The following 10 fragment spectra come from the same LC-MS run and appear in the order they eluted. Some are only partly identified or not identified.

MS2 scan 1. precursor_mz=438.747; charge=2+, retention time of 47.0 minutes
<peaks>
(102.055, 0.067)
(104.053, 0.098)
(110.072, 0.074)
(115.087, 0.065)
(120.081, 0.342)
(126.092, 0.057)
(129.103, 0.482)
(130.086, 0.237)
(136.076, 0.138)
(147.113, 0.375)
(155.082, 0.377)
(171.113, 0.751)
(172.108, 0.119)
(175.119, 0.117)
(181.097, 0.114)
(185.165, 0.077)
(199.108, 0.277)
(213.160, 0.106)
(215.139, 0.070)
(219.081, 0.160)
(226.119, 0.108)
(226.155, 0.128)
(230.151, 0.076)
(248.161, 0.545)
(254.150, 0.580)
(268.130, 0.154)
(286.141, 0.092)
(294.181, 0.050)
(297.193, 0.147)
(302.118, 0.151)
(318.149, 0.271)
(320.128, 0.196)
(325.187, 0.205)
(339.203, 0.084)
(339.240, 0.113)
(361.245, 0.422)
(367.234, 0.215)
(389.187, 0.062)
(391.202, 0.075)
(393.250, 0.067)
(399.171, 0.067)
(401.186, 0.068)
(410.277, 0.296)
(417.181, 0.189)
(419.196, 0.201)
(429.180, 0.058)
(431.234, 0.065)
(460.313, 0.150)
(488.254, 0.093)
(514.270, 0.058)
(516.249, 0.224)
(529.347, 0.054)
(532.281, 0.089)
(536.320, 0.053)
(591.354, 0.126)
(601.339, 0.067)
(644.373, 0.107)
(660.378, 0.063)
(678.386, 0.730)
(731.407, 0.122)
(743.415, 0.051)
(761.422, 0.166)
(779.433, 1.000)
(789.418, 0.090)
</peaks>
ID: PTSMVLTK, probability 99%
Chemical formula: C38H69N9O12S; Organism: Homo sapiens; Precursor neutral mass: 875.479 Da
Annotated peaks:
104.053	immonium M
129.103	y1-H2O
130.086	y1-NH3
147.113	y1
171.113	a2
181.097	b2-H2O
185.165	int VL-CO
199.108	b2
213.160	int VL
215.139	int LT
219.081	int SM
230.151	y2-H2O
248.161	y2
268.130	b3-H2O
286.141	b3
302.118	int TSM-H2O
318.149	int SMV
320.128	int TSM
361.245	y3
389.187	a4
399.171	b4-H2O
417.181	b4
419.196	int TSMV
431.234	int SMVL
460.313	y4
488.254	a5
516.249	b5
591.354	y5
660.378	y6-H2O
678.386	y6
761.422	y7-H2O
779.433	y7

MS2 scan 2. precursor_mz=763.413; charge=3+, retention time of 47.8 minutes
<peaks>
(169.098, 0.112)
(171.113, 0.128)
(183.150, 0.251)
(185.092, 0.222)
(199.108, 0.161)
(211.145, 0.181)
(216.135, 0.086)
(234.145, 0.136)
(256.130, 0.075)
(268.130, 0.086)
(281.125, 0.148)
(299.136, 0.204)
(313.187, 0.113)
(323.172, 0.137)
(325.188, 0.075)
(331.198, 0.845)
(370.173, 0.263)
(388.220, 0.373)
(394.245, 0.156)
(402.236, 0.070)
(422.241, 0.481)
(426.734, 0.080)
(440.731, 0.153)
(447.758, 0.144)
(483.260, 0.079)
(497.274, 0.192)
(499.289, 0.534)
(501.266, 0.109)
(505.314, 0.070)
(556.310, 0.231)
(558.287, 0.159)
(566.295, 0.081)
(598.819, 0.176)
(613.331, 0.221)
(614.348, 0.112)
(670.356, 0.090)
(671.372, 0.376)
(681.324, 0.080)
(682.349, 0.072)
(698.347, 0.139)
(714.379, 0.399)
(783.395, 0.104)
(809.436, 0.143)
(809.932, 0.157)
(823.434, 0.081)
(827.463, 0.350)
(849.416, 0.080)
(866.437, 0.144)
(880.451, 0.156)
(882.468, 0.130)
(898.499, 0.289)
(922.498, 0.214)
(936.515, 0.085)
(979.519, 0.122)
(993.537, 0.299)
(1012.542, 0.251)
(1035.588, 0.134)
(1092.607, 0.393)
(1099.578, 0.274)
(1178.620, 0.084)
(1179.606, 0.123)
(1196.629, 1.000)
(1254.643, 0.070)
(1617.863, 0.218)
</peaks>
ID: LPTSSK[+57.0215]PPGAVPSNALTNPAPSK, probability 70%; something unlisted, probability 30%
Precursor neutral mass: 2287.217 Da
Annotated peaks:
169.098	int PA
171.113	int AV
183.150	a2
185.092	int PS
199.108	int PT
211.145	b2
216.135	y2-H2O
234.145	y2
256.130	int APS
281.125	int PSN-H2O
299.136	int PSN
313.187	y3-H2O
323.172	int PPGA
325.188	int PGAV
331.198	y3
370.173	int PSNA
402.236	y4
422.241	int PPGAV
483.260	int PSNAL
497.274	b10++
499.289	y5
558.287	int PTSSK[+57.0215]
598.819	y12++
613.331	y6
671.372	b6
714.379	y7
809.436	y17++
809.932	y17++ isotope
827.463	y8
898.499	y9
922.498	b9
979.519	b20++
993.537	b10
1012.542	y10
1092.607	b11
1099.578	y11
1178.620	y12-H2O
1179.606	y12-NH3
1196.629	y12
1617.863	y17

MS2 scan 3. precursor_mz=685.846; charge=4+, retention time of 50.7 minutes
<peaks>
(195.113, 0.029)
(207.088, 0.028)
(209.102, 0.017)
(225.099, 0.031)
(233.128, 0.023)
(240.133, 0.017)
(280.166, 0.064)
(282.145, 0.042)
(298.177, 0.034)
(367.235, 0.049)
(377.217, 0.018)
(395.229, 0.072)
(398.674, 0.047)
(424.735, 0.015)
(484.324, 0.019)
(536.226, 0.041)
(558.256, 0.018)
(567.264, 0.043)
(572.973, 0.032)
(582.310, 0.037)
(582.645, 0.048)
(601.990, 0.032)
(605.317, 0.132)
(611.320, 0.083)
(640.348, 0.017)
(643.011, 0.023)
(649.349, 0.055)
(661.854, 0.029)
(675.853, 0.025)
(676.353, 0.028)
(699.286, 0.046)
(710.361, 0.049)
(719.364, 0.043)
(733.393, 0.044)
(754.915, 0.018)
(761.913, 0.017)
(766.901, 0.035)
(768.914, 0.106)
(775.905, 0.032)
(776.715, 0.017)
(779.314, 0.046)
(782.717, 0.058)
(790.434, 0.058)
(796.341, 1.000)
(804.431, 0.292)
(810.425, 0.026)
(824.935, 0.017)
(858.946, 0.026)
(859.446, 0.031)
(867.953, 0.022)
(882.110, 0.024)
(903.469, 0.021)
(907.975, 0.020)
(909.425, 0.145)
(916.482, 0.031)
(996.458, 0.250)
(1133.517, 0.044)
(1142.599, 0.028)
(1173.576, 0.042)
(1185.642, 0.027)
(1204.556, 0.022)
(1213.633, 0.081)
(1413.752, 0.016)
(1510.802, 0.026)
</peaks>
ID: PPSLPAERPGPPTPAAAHSIPYNSC[+57.0215]R, probability 99%
Chemical formula: C120H186N36O36S; Organism: Homo sapiens; Precursor neutral mass: 2739.355 Da
Annotated peaks:
195.113	b2
207.088	int HS-H2O
209.102	int AH
225.099	int HS
240.133	int PAA
280.166	int PSL-H2O
282.145	b3
298.177	int PSL
367.235	a4
377.217	b4-H2O
395.229	b4
398.674	y6++
424.735	b8++
536.226	y4
558.256	y9-H2O++
567.264	y9++
582.310	b18+++
582.645	b18+++ isotope
611.320	b19+++
640.348	b13-H2O++
649.349	b13++
699.286	y5
733.393	b15++
768.914	b16++
779.314	y6-NH3
782.717	y22+++
796.341	y6
804.431	b17++
909.425	y7
916.482	b19++
996.458	y8
1133.517	y9
1173.576	y22++
1204.556	y10

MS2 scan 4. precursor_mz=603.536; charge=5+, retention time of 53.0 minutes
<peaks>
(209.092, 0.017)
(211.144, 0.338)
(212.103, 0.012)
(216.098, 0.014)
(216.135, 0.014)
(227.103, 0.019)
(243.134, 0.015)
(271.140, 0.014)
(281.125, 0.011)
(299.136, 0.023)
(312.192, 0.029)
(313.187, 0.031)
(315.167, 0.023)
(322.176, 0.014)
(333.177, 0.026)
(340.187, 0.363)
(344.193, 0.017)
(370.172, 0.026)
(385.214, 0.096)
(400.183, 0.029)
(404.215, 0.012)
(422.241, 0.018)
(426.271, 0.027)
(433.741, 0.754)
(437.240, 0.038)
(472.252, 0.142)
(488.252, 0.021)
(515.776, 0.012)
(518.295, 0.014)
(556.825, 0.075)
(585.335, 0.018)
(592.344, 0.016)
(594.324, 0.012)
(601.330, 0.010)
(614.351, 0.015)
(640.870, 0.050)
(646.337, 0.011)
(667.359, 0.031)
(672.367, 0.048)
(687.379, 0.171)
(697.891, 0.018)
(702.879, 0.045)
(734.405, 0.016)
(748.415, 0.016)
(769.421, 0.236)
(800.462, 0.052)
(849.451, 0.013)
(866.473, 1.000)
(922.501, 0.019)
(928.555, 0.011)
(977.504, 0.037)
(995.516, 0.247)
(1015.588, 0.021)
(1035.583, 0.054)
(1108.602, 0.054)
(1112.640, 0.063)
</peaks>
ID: LPTSSKPPGAVPSNALTNPAPSKLPINSTR isolated at M+1, probability 99%
Chemical formula: C132H222N38O42; Organism: Homo sapiens; Precursor neutral mass: 3012.644 Da (M+1 peak)
Annotated peaks:
211.144	b2
281.125	int PSN-H2O
299.136	int PSN
312.192	b3
313.187	int SKP
315.167	int INS
344.193	y6++
370.172	int PSNA
404.215	int TSSK
422.241	int PPGAV
426.271	int PSKL
518.295	b11++
556.825	y10++
592.344	y11++
601.330	b13-H2O++
614.351	b6
640.870	y12++
667.359	b14++
687.379	y6
697.891	y13++
702.879	b15++
748.415	y14++
800.462	y7
928.555	y8
1015.588	y9
1035.583	b11
1112.640	y10

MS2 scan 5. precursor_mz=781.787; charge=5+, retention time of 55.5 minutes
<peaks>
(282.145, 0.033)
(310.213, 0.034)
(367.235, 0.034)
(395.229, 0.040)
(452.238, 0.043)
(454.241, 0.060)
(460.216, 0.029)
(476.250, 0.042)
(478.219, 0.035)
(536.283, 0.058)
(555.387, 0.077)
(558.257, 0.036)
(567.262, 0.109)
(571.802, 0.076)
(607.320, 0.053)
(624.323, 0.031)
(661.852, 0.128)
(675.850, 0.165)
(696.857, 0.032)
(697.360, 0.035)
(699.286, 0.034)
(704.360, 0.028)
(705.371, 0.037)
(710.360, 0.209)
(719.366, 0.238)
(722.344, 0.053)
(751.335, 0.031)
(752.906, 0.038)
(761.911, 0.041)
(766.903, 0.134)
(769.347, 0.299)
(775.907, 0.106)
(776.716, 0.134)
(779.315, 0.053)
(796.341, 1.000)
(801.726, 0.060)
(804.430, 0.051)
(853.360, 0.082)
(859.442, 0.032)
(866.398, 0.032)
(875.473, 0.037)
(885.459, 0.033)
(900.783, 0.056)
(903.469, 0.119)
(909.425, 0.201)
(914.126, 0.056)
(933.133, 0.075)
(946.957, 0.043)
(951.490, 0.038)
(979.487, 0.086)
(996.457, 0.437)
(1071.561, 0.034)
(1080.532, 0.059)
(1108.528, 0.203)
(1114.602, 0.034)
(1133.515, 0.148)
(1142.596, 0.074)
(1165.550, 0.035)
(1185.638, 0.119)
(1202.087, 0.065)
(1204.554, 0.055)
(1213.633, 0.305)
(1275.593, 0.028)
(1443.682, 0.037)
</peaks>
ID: TSDRPPDPLEPPSLPAE[+57.0215]RPGPPTPAAAHSIPYNSC[+57.0215]R, probability 35%; something unlisted, probability 65%
Precursor neutral mass: 3903.899 Da
Annotated peaks:
282.145	int PPS
395.229	int PPSL
460.216	b4
558.257	y9-H2O++
567.262	y9++
699.286	y5
722.344	y13++
751.335	b7-H2O
769.347	b7
779.315	y6-NH3
796.341	y6
801.726	y22+++
866.398	b8
900.783	y25+++
909.425	y7
933.133	y26+++
946.957	y18++
951.490	a9
979.487	b9
996.457	y8
1080.532	a10
1108.528	b10
1133.515	y9
1202.087	y22++
1204.554	y10
1275.593	y11
1443.682	y13

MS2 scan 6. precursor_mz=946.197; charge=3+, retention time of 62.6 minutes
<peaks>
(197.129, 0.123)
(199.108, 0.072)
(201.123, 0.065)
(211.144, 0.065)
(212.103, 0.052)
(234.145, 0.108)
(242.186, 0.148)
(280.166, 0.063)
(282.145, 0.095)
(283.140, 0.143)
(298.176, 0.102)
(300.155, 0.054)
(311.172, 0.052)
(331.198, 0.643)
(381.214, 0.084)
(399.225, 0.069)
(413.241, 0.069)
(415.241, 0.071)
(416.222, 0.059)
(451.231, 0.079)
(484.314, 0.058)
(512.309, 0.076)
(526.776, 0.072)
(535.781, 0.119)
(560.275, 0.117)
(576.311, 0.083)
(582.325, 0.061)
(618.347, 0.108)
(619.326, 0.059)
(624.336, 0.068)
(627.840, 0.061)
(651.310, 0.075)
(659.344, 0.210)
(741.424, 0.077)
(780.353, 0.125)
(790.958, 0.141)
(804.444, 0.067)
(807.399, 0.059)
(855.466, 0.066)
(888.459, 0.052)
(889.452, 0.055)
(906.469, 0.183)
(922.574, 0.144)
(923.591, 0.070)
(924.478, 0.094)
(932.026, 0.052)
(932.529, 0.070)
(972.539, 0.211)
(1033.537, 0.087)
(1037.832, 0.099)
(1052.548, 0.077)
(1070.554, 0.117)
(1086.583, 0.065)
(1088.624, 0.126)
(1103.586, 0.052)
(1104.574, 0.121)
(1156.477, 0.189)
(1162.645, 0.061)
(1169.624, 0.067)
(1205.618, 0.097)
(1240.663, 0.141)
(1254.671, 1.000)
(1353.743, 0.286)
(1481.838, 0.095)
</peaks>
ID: VPTTLM[+15.9949]PVNTVALKVPANPASVSTVPSK isolated at M+2, probability 98%
Chemical formula: C126H216N32O39S; Organism: Homo sapiens; Precursor neutral mass: 2835.569 Da (M+2 peak)
Annotated peaks:
197.129	b2
199.108	int PT
201.123	int TV
212.103	int NP
234.145	y2
242.186	int LK
280.166	b3-H2O
282.145	int PTT-H2O
283.140	int PAN
298.176	b3
300.155	int PTT
311.172	int PVN
331.198	y3
381.214	b4-H2O
399.225	b4
413.241	y4-NH3
451.231	int PANPA
484.314	a5
512.309	b5
560.275	int PTTLM[+15.9949]
582.325	int PVNTVA
618.347	y6
619.326	y13-NH3++
627.840	y13++
659.344	b6
741.424	b14++
790.958	b15++
804.444	y8
855.466	b8
932.026	b18++
932.529	b18++ isotope
972.539	y10
1052.548	b10-H2O
1070.554	b10
1086.583	y11
1088.624	y22++
1169.624	b11
1240.663	b12
1254.671	y13
1353.743	b13
1481.838	b14

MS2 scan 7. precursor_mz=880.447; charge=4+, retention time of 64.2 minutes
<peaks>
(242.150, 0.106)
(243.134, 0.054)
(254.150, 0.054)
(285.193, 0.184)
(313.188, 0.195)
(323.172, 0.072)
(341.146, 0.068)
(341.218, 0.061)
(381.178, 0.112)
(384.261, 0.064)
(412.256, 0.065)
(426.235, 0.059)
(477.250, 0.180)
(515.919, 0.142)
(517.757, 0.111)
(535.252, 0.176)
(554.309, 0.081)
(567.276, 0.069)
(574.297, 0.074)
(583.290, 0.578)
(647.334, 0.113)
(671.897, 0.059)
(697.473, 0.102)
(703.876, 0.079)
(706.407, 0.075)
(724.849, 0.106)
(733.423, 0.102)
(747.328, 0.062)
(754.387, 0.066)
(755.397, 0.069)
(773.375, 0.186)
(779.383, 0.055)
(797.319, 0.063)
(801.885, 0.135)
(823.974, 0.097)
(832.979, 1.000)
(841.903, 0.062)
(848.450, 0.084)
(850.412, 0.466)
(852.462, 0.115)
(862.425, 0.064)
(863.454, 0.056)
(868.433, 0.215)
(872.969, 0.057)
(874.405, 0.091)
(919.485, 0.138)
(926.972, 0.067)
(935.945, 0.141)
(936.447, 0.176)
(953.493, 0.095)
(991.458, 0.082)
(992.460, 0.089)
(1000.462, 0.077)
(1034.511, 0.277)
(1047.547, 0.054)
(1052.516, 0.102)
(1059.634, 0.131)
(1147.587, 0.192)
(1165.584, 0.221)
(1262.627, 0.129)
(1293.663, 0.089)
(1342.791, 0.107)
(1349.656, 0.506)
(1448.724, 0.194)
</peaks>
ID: FGIHVAENPSIQLLEGNPGPPADPDGGPRPQADR, probability 90%
Chemical formula: C153H236N46O50; Organism: Homo sapiens; Precursor neutral mass: 3517.759 Da
Annotated peaks:
242.150	int IQ
243.134	int LE
323.172	int GPPA
341.146	int ENP
381.178	int PPAD
426.235	int PSIQ
477.250	y9++
515.919	y15+++
517.757	b10-H2O++
535.252	int PGPPAD
554.309	b5
567.276	y17+++
574.297	b11-H2O++
583.290	y11++
647.334	b12++
703.876	b13++
724.849	y14++
754.387	b7
773.375	y15++
801.885	y16++
841.903	y17-NH3++
850.412	y17++
868.433	b8
935.945	y19++
936.447	y19++ isotope
953.493	y9
991.458	y20-H2O++
1000.462	y20++
1034.511	b10-H2O
1052.516	b10
1147.587	b11-H2O
1293.663	b12

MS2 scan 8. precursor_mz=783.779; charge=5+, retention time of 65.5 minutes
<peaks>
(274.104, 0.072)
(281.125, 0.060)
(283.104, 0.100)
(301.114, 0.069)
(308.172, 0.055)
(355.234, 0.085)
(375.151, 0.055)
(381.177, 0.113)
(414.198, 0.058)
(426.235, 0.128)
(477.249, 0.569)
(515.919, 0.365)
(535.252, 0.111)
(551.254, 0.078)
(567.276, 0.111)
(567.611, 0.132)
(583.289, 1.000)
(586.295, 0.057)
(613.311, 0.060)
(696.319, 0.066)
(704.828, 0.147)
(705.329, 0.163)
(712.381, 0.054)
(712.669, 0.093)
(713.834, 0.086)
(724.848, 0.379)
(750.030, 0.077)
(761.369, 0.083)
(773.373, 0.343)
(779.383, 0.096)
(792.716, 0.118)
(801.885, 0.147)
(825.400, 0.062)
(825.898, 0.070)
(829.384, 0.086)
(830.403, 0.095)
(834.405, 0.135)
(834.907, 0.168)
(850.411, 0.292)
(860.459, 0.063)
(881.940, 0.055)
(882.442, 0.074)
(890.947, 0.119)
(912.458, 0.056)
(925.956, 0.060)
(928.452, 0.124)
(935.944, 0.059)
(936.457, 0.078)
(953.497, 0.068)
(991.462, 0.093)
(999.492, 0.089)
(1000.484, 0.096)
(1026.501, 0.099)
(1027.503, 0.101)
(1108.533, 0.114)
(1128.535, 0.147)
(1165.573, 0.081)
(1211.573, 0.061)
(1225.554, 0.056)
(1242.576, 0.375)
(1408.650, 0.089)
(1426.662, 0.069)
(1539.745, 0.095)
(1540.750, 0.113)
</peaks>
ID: SEGTFGIHVAENPSIQLLEGNPGPPADPDGGPRPQADR + a sodium ion in place of a proton (+21.982 Da) (site open), probability 90%
Organism: Homo sapiens; Precursor neutral mass: 3913.859 Da
Annotated peaks:
274.104	b3
308.172	int GIH
355.234	int IQL
375.151	b4
381.177	int PPAD
414.198	int VAEN
426.235	int PSIQ
477.249	y9++
515.919	y15+++
535.252	int PGPPAD
567.276	y17+++
567.611	y17+++ isotope
583.289	y11++
586.295	y5
704.828	b14-H2O++
705.329	b14-H2O++ isotope
713.834	b14++
724.848	y14++
750.030	y22+++
761.369	b15-H2O++
773.373	y15++
792.716	y23+++
801.885	y16++
825.400	b16-H2O++
825.898	b16-NH3++
829.384	b8
830.403	y24+++
834.405	b16++
834.907	b16++ isotope
850.411	y17++
881.940	b17-H2O++
882.442	b17-NH3++
890.947	b17++
928.452	b9
935.944	y19++
936.457	y9-NH3
953.497	y9
999.492	b10
1108.533	b21++
1128.535	b11
1165.573	y11
1225.554	b12-NH3
1242.576	b12
1408.650	b14-H2O
1426.662	b14
1539.745	b15
1540.750	b15 isotope

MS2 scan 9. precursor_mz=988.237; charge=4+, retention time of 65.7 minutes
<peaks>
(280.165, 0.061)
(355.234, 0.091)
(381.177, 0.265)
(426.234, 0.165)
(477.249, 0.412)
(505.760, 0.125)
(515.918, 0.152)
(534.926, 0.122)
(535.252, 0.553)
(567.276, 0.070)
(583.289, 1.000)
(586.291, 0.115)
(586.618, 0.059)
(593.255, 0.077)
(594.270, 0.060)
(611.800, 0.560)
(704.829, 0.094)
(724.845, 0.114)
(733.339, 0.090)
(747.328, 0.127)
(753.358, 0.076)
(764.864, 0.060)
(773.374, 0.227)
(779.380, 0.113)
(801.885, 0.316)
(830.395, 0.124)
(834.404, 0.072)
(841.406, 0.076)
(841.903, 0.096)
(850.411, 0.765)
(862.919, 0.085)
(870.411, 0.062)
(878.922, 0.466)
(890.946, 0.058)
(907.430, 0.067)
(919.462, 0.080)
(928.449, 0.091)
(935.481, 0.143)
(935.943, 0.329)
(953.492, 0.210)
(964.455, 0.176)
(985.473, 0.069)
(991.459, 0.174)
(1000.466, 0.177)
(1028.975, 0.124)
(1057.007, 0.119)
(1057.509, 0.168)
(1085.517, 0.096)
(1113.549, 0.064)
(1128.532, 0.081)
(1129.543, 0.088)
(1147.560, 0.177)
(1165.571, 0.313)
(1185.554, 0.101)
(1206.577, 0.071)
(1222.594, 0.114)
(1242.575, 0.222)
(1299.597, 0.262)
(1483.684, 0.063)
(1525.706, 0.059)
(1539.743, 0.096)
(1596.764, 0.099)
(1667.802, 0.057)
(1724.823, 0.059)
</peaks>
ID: not identified
Precursor neutral mass: 3948.919 Da

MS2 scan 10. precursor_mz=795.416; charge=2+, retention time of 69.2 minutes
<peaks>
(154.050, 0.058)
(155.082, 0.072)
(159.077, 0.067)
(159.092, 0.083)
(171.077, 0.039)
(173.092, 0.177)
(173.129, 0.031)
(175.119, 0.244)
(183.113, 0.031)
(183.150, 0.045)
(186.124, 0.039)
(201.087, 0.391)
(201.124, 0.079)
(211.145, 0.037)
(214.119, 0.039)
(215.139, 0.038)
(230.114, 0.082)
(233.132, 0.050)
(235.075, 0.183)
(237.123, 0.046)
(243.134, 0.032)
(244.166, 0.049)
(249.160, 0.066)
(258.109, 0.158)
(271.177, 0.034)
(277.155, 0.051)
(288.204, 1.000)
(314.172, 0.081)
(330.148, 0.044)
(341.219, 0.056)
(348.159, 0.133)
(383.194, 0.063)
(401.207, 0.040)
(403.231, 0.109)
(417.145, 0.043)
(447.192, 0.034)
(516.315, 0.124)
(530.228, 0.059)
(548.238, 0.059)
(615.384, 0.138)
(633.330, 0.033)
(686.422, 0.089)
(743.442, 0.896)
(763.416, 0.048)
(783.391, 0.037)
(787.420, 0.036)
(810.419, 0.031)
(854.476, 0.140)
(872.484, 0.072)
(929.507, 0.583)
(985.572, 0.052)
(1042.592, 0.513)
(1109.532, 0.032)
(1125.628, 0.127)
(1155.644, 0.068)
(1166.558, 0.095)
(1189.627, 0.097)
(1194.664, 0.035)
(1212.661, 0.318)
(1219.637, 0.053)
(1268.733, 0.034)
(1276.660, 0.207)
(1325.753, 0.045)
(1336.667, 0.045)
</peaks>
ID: AEISM[+15.9949]LE[+57.0215]GAVLDIR, probability 70%; something unlisted, probability 30%
Precursor neutral mass: 1588.817 Da
Annotated peaks:
173.092	a2
173.129	int IS-CO
175.119	y1
183.113	int IS-H2O
201.087	b2
201.124	int IS
215.139	int EI-CO
235.075	int SM[+15.9949]
243.134	int EI
271.177	y2-NH3
288.204	y2
314.172	b3
330.148	int ISM[+15.9949]-H2O
341.219	int GAVL
348.159	int ISM[+15.9949]
383.194	b4-H2O
401.207	b4
403.231	y3
447.192	int M[+15.9949]LE[+57.0215]
516.315	y4
530.228	b5-H2O
548.238	b5
615.384	y5
686.422	y6
743.442	y7
763.416	precursor-CH4SO++
783.391	b7-CH4SO
929.507	y8
1042.592	y9
1125.628	y10-CH4SO
1189.627	y10
1212.661	y11-CH4SO
1276.660	y11
1325.753	y12-CH4SO

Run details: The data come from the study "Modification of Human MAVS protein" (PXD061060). The biological material was derived from Homo sapiens. Sample conditions: strain: HEK293; material: immunoprecipitated MAVS protein gel band; genotype: MAVS overexpression (plasmid transfection); time: 24 h after transfection; extract: MAVS immunoprecipitation, in-gel trypsin digest. Enzymatic digestion was performed using trypsin. Instrument = Orbitrap Exploris 480; fragmentation = HCD.